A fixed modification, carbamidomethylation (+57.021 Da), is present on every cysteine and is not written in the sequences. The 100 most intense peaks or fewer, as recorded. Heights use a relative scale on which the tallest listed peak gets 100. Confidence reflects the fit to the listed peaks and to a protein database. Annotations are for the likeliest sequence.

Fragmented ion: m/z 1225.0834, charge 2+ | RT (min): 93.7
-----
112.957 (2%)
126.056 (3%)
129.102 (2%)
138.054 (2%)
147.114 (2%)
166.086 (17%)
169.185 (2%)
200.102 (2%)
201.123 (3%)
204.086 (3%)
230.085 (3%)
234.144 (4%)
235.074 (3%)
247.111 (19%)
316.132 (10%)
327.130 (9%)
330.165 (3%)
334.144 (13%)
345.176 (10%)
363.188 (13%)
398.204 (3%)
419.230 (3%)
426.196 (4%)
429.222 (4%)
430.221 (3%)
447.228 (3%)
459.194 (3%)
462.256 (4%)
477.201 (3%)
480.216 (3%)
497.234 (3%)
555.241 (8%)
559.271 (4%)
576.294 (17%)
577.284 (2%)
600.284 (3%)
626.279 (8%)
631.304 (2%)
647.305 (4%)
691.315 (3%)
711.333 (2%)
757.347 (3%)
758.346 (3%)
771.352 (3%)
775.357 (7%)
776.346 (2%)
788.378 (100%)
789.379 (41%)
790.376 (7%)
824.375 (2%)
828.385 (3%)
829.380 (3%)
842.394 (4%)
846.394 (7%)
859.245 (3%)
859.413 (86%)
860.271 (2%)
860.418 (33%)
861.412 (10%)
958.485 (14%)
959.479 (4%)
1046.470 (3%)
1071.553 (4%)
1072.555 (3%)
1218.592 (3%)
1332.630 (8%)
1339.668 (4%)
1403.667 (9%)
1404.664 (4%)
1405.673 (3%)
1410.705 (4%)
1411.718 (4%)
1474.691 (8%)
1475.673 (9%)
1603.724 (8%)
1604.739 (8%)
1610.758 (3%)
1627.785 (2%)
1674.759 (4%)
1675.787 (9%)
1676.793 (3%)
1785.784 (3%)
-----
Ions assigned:
129.102,y1-H2O
147.114,y1
200.102,int. AQ
201.123,int. SL
234.144,y2
235.074,int. M[Oxidation]S
247.111,b2
316.132,b3-H2O
327.130,int. PDN
330.165,int. SLE
334.144,b3
345.176,y3-H2O
363.188,y3
419.230,a4
426.196,int. PDNV
429.222,b4-H2O
430.221,b4-H2O 13C
447.228,b4
462.256,y4
477.201,int. M[Oxidation]SLE
555.241,int. PDNVE
559.271,y5-NH3
576.294,y5
647.305,b6
691.315,y6
757.347,b7-H2O
758.346,b7-NH3
771.352,y7-NH3
775.357,b7
788.378,y7
789.379,y7 13C
790.376,y7 13C2
828.385,b8-H2O
829.380,b8-NH3
842.394,y8-NH3
846.394,b8
859.413,y8
860.418,y8 13C
958.485,y9
1046.470,b10
1071.553,y10
1072.555,y10 13C
1218.592,y11
1332.630,y12
1403.667,y13
1404.664,y13 13C
1405.673,y13 13C2
1474.691,y14
Call: VM[Oxidation]SLEAQAEAANM[Oxidation]LVAPDNVESK [99%]
Modified residues: oxidation on M2 and oxidation on M13
Precursor mass error: +0.4 ppm
Cleavages seen: 20 of 22
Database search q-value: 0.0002
Protein match: Membrane-associated 30 kDa chloroplastic (D9Q98_001461, A0A9D4U1Y9)
Organism: Chlorella vulgaris
Precursor neutral mass: 2448.152 Da
Stretches of unproven order: V1-M2, E5-A6

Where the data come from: The sample material stems from Chlorella vulgaris. Recorded for this sample: material: whole cells; treatment: spark discharge; extract: pellet; time: directly processed. Proteins were digested with trypsin. Peptides were fragmented with HCD and the spectra were recorded on Q Exactive.